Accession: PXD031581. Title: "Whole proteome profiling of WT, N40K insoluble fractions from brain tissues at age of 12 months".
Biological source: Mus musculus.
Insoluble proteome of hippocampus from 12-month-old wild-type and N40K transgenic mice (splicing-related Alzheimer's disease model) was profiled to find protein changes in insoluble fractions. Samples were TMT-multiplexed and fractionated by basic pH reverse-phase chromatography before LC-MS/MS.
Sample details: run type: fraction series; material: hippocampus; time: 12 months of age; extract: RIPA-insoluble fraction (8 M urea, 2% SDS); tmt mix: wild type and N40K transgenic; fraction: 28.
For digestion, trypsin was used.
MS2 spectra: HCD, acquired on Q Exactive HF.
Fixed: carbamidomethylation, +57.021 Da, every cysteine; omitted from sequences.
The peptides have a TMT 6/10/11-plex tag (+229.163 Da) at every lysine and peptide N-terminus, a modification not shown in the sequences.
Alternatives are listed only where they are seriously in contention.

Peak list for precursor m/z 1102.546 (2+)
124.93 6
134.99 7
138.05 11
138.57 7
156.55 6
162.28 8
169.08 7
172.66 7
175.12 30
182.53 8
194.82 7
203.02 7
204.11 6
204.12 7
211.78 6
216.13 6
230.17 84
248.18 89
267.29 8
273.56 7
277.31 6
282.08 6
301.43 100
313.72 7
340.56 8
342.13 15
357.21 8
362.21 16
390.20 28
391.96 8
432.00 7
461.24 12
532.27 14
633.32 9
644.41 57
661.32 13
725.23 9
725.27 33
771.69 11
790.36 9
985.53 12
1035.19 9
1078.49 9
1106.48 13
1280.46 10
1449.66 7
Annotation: y1 +R at 175.12; y6 at 644.41; y9 +PED at 985.53; b1 +C at 390.20; b2 +A at 461.24; b3 +A at 532.27; b4 +E at 661.32; b5 +E at 790.36; b8 +QGM at 1106.48; a1 at 362.21; a4 at 633.32; a8 at 1078.49; int PED at 342.13; int LSGV at 357.21; tag ion at 230.17
Suggested sequence: CAAEEQGMLPEDLSGVIR
Probability: 0.99
PTMs: only the fixed ones | Chemical formula: C89[13C]4H155N24[15N]O32S2 | Monoisotopic mass: 2203.0816 Da | Cleavages seen: 9 of 17 | Organism: Mus musculus | Order not fixed by the main ion series: Q6-M8, P10-D12, L13-I17